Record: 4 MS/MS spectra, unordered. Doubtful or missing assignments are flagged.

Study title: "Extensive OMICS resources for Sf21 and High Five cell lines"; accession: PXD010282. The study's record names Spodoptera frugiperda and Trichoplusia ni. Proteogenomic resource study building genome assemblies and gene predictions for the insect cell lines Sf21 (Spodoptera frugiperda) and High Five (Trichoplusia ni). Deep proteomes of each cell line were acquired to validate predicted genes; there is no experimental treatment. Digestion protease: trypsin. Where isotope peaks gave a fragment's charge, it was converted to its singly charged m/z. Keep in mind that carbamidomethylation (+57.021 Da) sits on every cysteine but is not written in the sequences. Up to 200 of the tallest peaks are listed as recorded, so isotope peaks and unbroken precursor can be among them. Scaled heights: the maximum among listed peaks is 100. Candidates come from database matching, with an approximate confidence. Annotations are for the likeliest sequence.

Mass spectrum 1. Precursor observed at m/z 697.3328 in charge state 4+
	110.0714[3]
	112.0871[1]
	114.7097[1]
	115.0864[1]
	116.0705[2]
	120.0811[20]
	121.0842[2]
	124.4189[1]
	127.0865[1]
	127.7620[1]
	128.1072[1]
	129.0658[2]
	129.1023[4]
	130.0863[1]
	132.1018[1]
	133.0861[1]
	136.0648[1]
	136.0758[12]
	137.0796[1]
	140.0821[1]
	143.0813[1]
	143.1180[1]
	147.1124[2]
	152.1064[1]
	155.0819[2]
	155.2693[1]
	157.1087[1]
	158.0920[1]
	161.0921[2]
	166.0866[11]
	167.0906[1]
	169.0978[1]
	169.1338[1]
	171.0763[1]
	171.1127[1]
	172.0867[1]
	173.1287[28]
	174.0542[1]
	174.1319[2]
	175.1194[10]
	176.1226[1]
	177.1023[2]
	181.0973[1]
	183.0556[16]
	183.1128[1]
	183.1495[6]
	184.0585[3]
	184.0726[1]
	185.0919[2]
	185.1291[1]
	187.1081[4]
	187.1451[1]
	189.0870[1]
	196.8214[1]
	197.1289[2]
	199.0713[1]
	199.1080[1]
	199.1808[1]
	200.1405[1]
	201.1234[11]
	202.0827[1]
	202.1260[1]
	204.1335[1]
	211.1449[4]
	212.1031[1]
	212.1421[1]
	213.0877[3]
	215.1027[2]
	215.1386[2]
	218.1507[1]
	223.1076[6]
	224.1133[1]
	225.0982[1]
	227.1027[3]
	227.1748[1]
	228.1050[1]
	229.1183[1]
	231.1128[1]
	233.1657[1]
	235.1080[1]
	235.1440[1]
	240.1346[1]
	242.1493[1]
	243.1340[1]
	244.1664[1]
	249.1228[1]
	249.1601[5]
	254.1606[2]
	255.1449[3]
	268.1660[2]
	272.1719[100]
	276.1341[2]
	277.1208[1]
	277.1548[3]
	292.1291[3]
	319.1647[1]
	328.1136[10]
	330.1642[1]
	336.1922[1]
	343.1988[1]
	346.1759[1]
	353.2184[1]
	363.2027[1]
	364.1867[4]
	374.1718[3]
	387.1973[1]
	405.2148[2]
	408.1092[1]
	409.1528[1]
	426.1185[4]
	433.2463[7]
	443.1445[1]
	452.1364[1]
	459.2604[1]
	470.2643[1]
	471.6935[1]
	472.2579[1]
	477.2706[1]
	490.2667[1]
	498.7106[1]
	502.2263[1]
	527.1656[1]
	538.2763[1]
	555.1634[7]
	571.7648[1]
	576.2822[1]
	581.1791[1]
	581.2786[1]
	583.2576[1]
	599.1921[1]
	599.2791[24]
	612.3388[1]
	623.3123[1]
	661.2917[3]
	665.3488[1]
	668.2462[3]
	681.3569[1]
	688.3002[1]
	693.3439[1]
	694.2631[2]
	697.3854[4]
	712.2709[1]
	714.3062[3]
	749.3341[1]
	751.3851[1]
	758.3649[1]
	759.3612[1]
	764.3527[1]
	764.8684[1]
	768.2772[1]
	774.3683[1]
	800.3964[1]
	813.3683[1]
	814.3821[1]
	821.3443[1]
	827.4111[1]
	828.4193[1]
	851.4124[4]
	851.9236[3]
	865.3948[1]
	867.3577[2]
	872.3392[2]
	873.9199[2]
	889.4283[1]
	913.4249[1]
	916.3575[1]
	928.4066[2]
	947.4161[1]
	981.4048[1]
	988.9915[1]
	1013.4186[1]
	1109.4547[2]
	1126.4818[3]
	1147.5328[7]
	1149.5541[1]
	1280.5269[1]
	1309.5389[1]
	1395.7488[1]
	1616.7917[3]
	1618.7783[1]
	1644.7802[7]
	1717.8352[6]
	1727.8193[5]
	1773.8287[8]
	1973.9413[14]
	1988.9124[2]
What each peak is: 112.0871 immonium R-NH3 | 136.0758 immonium Y | 137.0796 immonium Y isotope | 157.1087 y1-H2O | 158.0920 y1-NH3 | 173.1287 a2 | 174.1319 a2 isotope | 175.1194 y1 | 176.1226 y1 isotope | 183.1128 b2-H2O | 183.1495 PI-CO internal | 185.0919 DP-CO internal | 187.1081 DV-CO internal | 187.1451 IT-CO internal | 197.1289 IT-H2O internal | 199.1808 II-CO internal | 201.1234 b2 | 202.1260 b2 isotope | 211.1449 PI internal | 213.0877 DP internal | 215.1027 DV internal | 215.1386 IT internal | 227.1748 II internal | 229.1183 ID internal | 242.1493 QI internal | 249.1601 YL-CO internal | 254.1606 y2-H2O | 255.1449 y2-NH3 | 272.1719 y2 | 277.1548 YL internal | 292.1291 YQ internal | 328.1136 DPD internal | 330.1642 TID internal | 336.1922 a3 | 346.1759 b3-H2O | 364.1867 b3 | 387.1973 y3 | 405.2148 LYQ internal | 443.1445 DPDD internal | 459.2604 b4-H2O | 477.2706 b4 | 502.2263 y4 | 571.7648 y10++ | 599.2791 y5 | 714.3062 y6 | 813.3683 y7 | 928.4066 y8 | 1147.5328 b9 | 1616.7917 a14 | 1644.7802 b14 | 1727.8193 b15-H2O | 1973.9413 b17
Peptide call: TVYLYQIIDPITGETIDVDPDDPR with a calcium ion in place of two protons (+37.947 Da) (unlocalised)
Probability correct: 0.40
Competing matches: another sequence or form (prob. 0.60)
Observed mass: 2785.302 Da

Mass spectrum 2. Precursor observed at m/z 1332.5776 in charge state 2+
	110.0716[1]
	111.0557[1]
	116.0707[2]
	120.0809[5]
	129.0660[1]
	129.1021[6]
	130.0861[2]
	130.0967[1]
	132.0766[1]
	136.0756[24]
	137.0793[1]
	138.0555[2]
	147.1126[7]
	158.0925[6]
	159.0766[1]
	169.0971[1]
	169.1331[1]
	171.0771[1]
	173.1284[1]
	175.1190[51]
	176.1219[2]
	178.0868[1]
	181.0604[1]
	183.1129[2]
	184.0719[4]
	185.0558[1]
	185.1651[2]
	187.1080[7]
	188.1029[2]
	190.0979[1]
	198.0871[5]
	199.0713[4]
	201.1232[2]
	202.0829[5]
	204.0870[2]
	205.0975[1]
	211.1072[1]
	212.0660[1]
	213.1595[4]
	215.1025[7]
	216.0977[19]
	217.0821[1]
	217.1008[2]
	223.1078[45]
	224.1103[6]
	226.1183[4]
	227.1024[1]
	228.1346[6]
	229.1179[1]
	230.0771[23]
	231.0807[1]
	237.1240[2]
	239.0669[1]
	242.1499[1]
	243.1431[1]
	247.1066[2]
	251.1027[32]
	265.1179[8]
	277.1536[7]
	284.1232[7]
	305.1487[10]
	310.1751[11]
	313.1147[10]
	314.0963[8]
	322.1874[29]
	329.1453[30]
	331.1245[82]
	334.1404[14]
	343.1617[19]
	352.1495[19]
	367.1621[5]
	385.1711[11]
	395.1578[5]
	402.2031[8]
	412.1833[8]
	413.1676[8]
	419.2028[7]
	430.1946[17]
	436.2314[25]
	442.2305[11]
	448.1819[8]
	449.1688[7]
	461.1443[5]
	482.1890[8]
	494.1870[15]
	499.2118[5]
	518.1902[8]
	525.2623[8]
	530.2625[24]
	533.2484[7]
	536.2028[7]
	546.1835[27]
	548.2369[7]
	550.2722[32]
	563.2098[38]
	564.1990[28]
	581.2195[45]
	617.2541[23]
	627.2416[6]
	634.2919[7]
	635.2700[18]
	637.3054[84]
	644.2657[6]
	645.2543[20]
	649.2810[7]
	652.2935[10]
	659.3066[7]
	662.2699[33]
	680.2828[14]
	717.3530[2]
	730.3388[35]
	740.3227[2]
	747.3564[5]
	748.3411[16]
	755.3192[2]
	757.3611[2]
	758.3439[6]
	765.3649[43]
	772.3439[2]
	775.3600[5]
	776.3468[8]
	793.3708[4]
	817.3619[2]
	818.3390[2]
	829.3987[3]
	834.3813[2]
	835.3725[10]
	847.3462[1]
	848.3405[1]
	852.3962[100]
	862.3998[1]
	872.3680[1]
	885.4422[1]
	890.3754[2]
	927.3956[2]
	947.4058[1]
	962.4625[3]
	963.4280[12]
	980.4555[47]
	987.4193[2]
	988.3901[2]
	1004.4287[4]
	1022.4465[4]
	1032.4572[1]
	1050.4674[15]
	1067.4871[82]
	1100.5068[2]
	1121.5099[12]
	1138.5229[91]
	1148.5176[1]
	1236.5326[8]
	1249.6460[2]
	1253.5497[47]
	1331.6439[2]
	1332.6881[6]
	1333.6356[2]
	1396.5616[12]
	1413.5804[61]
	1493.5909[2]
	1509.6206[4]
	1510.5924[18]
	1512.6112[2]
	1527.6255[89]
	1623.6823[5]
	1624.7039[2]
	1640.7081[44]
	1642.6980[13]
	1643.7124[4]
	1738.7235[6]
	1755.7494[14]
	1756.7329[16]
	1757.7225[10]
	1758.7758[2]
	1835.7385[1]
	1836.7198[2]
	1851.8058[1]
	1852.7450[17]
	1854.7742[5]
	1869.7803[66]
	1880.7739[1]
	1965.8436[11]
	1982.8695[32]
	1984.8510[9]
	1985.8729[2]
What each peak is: 120.0809 immonium F | 136.0756 immonium Y | 137.0793 immonium Y isotope | 158.0925 y1-NH3 | 159.0766 AS internal | 175.1190 y1 | 176.1219 y1 isotope | 184.0719 SN-H2O internal | 185.1651 VL-CO internal | 187.1080 DV-CO internal | 188.1029 TN-CO internal | 198.0871 TN-H2O internal | 201.1232 DL-CO internal | 202.0829 SN internal | 213.1595 VL internal | 215.1025 DV internal | 216.0977 TN internal | 217.1008 TN internal isotope | 223.1078 a2 | 224.1103 a2 isotope | 228.1346 LN internal | 229.1179 DL internal | 230.0771 ND internal | 231.0807 ND internal isotope | 237.1240 YT-CO internal | 247.1066 YT-H2O internal | 251.1027 b2 | 265.1179 YT internal | 313.1147 TND-H2O internal | 322.1874 y2 | 329.1453 NDV internal | 331.1245 TND internal | 334.1404 b3-H2O | 343.1617 LND internal | 352.1495 b3 | 419.2028 y3-NH3 | 430.1946 TNDV internal | 436.2314 y3 | 442.2305 NDVL internal | 448.1819 b4-H2O | 449.1688 b4-NH3 | 461.1443 NCDA internal | 494.1870 YTND internal | 533.2484 y4-NH3 | 550.2722 y4 | 563.2098 b5-H2O | 564.1990 b5-NH3 | 581.2195 b5 | 637.3054 y5 | 652.2935 a6 | 680.2828 b6 | 747.3564 y6-H2O | 748.3411 y6-NH3 | 765.3649 y6 | 775.3600 b7-H2O | 776.3468 b7-NH3 | 793.3708 b7 | 834.3813 y7-H2O | 835.3725 y7-NH3 | 852.3962 y7 | 963.4280 y8-NH3 | 980.4555 y8 | 1004.4287 b9-H2O | 1022.4465 b9 | 1032.4572 y18-H2O++ | 1050.4674 y9-NH3 | 1067.4871 y9 | 1138.5229 y10 | 1236.5326 y11-NH3 | 1253.5497 y11 | 1396.5616 y12-NH3 | 1413.5804 y12 | 1509.6206 y13-H2O | 1510.5924 y13-NH3 | 1527.6255 y13 | 1623.6823 y14-NH3 | 1640.7081 y14 | 1738.7235 y15-NH3 | 1755.7494 y15 | 1852.7450 y16-NH3 | 1869.7803 y16 | 1880.7739 b17-NH3 | 1965.8436 y17-NH3 | 1982.8695 y17
Peptide call: SYTNDVLNDLNCDASQSQSNNFR picked at isotope +2
Probability correct: 0.99
Modified residues: only the fixed ones; Monoisotopic mass: 2661.1361 Da; Observed mass: 2663.141 Da (M+2 peak); Residues whose order the peaks leave open: S1-Y2, N4-D5

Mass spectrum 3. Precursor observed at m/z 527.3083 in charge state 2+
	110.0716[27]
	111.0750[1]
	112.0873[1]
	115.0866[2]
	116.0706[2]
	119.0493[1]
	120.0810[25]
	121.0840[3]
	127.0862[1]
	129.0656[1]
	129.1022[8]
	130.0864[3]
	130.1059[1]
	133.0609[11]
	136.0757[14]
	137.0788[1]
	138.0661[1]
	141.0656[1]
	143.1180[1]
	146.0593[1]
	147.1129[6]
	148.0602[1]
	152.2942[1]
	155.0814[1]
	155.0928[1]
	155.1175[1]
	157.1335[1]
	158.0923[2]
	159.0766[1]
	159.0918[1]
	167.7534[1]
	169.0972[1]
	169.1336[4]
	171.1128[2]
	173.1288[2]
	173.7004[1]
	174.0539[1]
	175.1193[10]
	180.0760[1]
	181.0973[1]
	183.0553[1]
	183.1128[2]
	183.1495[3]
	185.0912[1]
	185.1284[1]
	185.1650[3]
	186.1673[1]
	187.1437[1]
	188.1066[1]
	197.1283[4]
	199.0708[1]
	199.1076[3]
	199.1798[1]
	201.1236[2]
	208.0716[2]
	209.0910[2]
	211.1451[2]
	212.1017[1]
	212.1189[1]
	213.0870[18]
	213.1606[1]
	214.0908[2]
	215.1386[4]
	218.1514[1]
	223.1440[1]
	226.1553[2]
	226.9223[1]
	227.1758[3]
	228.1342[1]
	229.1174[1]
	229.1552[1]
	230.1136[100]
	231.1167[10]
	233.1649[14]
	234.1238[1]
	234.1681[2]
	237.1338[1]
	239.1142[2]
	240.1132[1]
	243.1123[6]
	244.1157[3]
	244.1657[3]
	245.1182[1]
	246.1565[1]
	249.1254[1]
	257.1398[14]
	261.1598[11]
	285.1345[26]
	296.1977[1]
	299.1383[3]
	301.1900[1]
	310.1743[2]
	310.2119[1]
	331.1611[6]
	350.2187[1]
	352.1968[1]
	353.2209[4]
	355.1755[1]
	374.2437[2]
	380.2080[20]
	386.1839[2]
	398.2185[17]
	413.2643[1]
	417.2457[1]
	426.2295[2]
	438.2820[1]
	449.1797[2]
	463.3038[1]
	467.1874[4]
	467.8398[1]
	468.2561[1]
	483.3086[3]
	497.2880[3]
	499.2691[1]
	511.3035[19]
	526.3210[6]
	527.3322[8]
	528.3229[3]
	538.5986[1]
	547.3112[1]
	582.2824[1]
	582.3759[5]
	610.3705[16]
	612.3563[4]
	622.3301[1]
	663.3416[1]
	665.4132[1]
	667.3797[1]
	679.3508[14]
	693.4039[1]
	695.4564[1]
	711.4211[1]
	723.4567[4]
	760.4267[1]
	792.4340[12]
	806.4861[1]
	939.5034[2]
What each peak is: 110.0716 immonium H | 111.0750 immonium H isotope | 120.0810 immonium F | 121.0840 immonium F isotope | 133.0609 y1 | 171.1128 TP-CO internal | 181.0973 TP-H2O internal | 185.1650 LV-CO internal | 186.1673 LV-CO internal isotope | 187.1437 LT-CO internal | 197.1283 LT-H2O internal | 199.1076 TP internal | 199.1798 LL-CO internal | 212.1017 y2-H2O | 213.0870 y2-NH3 | 213.1606 LV internal | 214.0908 y2-NH3 isotope | 215.1386 LT internal | 227.1758 LL internal | 230.1136 y2 | 231.1167 y2 isotope | 233.1649 FL-CO internal | 234.1681 FL-CO internal isotope | 257.1398 a2 | 261.1598 FL internal | 285.1345 b2 | 331.1611 y3 | 374.2437 FLL internal | 380.2080 b3-H2O | 398.2185 b3 | 483.3086 a4 | 511.3035 b4 | 582.3759 a5 | 610.3705 b5 | 695.4564 a6 | 723.4567 b6 | 806.4861 b7-H2O
Peptide call: HFLLVLTPN
Probability correct: 0.99
Modified residues: none; Monoisotopic mass: 1052.6019 Da; Precursor mass error: +0.2 ppm; Observed mass: 1052.602 Da; Residues whose order the peaks leave open: H1-F2

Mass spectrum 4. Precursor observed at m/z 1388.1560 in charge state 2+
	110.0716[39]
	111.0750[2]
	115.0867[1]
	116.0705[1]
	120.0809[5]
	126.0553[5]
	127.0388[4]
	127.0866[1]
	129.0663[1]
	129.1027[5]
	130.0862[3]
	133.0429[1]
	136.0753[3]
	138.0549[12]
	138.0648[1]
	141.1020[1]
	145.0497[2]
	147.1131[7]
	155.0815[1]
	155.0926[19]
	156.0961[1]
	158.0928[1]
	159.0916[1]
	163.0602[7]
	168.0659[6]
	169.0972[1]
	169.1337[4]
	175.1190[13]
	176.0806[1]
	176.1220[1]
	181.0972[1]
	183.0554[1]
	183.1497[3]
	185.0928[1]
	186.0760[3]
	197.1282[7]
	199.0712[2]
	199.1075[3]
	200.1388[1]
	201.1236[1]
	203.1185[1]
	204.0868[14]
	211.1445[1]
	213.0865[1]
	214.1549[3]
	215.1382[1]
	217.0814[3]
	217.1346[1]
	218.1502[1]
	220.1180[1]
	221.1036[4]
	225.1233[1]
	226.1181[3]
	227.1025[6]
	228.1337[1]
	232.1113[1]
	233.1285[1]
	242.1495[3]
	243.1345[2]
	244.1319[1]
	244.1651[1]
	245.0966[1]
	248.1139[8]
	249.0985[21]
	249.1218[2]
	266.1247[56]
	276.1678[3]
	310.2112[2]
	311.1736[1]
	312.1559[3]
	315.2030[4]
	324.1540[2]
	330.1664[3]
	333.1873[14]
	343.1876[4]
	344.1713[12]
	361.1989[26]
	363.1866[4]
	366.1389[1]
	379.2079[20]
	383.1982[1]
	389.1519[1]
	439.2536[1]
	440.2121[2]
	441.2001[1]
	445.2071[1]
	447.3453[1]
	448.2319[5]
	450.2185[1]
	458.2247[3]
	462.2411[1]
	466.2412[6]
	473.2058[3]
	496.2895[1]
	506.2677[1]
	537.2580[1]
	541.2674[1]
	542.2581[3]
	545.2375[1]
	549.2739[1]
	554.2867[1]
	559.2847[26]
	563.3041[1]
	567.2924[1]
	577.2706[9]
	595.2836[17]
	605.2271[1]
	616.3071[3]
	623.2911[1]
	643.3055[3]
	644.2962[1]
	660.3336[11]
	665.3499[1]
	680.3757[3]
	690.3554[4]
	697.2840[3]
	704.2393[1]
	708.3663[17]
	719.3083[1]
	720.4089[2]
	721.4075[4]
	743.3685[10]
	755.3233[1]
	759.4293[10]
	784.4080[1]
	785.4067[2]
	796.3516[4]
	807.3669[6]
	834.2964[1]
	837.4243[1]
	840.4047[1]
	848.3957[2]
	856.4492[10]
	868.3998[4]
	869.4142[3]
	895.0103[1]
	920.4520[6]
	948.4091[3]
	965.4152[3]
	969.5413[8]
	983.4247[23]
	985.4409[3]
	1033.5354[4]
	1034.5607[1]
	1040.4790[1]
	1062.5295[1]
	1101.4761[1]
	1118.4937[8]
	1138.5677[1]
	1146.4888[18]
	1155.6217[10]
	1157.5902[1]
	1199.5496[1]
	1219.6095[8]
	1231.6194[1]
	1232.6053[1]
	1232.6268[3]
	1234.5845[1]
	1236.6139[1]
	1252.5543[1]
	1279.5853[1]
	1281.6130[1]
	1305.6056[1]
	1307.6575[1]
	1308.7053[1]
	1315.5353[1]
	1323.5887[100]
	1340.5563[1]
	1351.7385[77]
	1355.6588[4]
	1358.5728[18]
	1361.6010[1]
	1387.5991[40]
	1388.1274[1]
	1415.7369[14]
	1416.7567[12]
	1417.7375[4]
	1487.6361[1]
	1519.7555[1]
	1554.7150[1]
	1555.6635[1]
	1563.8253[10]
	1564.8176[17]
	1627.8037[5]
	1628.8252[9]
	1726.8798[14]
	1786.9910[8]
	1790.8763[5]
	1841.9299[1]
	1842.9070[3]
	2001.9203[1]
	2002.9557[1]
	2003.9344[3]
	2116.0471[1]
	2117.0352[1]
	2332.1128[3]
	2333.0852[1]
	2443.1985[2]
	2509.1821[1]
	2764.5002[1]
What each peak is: 110.0716 immonium H | 111.0750 immonium H isotope | 133.0429 immonium C(cam) | 136.0753 immonium Y | 158.0928 y1-NH3 | 159.0916 immonium W | 169.1337 PV-CO internal | 175.1190 y1 | 176.1220 y1 isotope | 181.0972 TP-H2O internal | 185.0928 PD-CO internal | 197.1282 PV internal | 199.0712 SE-H2O internal | 199.1075 TP internal | 201.1236 IS internal | 213.0865 PD internal | 214.1549 QI-CO internal | 215.1382 EL-CO internal | 217.0814 SE internal | 225.1233 EL-H2O internal | 227.1025 PE internal | 242.1495 QI internal | 243.1345 EL internal | 248.1139 b2-H2O | 249.0985 b2-NH3 | 266.1247 b2 | 276.1678 y2 | 312.1559 DPV internal | 330.1664 ISE internal | 333.1873 y3 | 361.1989 b3-H2O | 379.2079 b3 | 389.1519 LCD internal | 445.2071 y4-NH3 | 448.2319 b4-H2O | 458.2247 QISE internal | 466.2412 b4 | 473.2058 YPDP internal | 496.2895 PVWL internal | 541.2674 y5-H2O | 542.2581 y5-NH3 | 559.2847 y5 | 567.2924 a5 | 577.2706 b5-H2O | 595.2836 b5 | 643.3055 y6-NH3 | 660.3336 y6 | 680.3757 a6 | 690.3554 b6-H2O | 708.3663 b6 | 719.3083 b12-H2O++ | 743.3685 y7-CH4SO | 807.3669 y7 | 840.4047 a7 | 856.4492 y8-CH4SO | 868.3998 b7 | 920.4520 y8 | 965.4152 b8-H2O | 969.5413 y9-CH4SO | 983.4247 b8 | 1033.5354 y9 | 1118.4937 a9 | 1146.4888 b9 | 1155.6217 y10-CH4SO | 1219.6095 y10 | 1340.5563 b11-H2O | 1351.7385 y12-CH4SO | 1358.5728 b11 | 1415.7369 y12 | 1563.8253 y14-CH4SO | 1564.8176 y14-CH4SO isotope | 1627.8037 y14 | 1726.8798 y15-CH4SO | 1790.8763 y15
Peptide call: HQISELCDYPDPVWLLM(+15.99)TPEGTR picked at isotope +2
Probability correct: 0.99
Modified residues: oxidation on M17; Monoisotopic mass: 2772.2887 Da; Observed mass: 2774.297 Da (M+2 peak); Residues whose order the peaks leave open: H1-Q2, P10-D11, P12-V13, P19-E20